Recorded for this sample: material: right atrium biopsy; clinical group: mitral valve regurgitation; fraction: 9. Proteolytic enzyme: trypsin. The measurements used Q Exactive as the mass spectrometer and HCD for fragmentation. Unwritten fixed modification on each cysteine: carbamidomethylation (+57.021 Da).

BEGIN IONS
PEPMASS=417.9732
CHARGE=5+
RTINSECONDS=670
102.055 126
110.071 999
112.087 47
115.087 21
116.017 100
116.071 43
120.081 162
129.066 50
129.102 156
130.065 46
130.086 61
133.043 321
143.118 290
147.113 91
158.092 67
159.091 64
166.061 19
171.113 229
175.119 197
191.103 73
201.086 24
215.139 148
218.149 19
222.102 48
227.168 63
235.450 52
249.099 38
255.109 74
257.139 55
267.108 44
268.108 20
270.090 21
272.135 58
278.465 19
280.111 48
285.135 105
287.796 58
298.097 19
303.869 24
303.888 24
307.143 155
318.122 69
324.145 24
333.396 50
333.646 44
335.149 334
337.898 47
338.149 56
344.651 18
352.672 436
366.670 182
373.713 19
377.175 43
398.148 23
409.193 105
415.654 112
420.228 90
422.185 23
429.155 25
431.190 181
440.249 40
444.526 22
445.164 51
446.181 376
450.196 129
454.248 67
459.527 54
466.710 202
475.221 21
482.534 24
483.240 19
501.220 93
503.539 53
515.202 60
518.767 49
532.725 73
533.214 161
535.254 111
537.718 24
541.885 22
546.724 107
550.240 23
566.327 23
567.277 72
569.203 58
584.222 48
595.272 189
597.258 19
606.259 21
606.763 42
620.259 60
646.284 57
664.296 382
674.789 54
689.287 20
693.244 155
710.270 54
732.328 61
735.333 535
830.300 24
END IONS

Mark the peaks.
y1 +R 175.119 | y2 +C 335.149 | y4 +SQ 550.240 | y5 +C 710.270 | b2 +DR 272.135 | b3 +H 409.193 | b4 +W 595.272 | b5 +H 732.328 | b5²⁺ 366.670 | b6²⁺ +E 431.190 | b6³⁺ 287.796 | b7²⁺ +A 466.710 | b8²⁺ +C 546.724 | b9²⁺ +F 620.259 | b10³⁺ +H 459.527 | b12³⁺ +CS 541.885 | y1-NH3 158.092 | y2-NH3 318.122 | y3-NH3 446.181 | y4-NH3 533.214 | y4-NH3²⁺ 267.108 | y5-NH3 693.244 | y6-NH3 830.300 | y6-NH3²⁺ 415.654 | y8-NH3²⁺ 569.203 | b2-NH3 255.109 | b6-H2O²⁺ 422.185 | b8-H2O²⁺ 537.718 | a4 567.277 | internal EA 201.086 | internal FH-CO 257.139 | internal FH 285.135 | internal HC 298.097 | internal HW 324.145 | internal CFH 445.164 | imm. E 102.055 | imm. H 110.071 | imm. R-NH3 112.087 | imm. F 120.081 | imm. C(cam) 133.043 | imm. W 159.091

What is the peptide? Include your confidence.
DRHWHEACFHCSQCR (high)

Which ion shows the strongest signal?
The signal at m/z 110.071 corresponds to imm. H, namely the immonium ion of histidine.